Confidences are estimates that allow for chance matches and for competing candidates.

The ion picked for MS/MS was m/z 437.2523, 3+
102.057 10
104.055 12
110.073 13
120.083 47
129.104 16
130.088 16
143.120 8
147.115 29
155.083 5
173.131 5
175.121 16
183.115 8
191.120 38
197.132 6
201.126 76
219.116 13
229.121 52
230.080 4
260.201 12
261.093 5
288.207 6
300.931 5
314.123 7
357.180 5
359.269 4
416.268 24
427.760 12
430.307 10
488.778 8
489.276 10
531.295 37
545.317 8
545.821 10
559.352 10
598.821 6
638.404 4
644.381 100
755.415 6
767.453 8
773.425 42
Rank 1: IDNTVEHQLIK (confidence 90%)
Molecular formula: C57H96N16O19
Monoisotopic mass: 1308.7038 Da
Share of listed intensity explained: 34%
Cleavages seen: 6 of 10
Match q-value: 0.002
Stretches of unproven order: N3-V5, H7-L9
Peaks accounted for:
147.115 y1
260.201 y2
638.404 y5
767.453 y6
598.821 y10++
229.121 b2
129.104 y1-H2O
130.088 y1-NH3
201.126 a2
102.057 imm E
110.073 imm H

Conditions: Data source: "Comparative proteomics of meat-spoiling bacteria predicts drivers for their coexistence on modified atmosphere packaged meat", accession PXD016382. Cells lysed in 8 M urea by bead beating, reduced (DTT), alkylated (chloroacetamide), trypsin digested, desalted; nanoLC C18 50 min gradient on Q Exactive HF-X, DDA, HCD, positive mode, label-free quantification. Experimental condition: material: bacterial cells; medium: meat simulation medium; time: exponential growth phase. enzyme=trypsin. Which instrument and fragmentation? Q Exactive HF-X and HCD.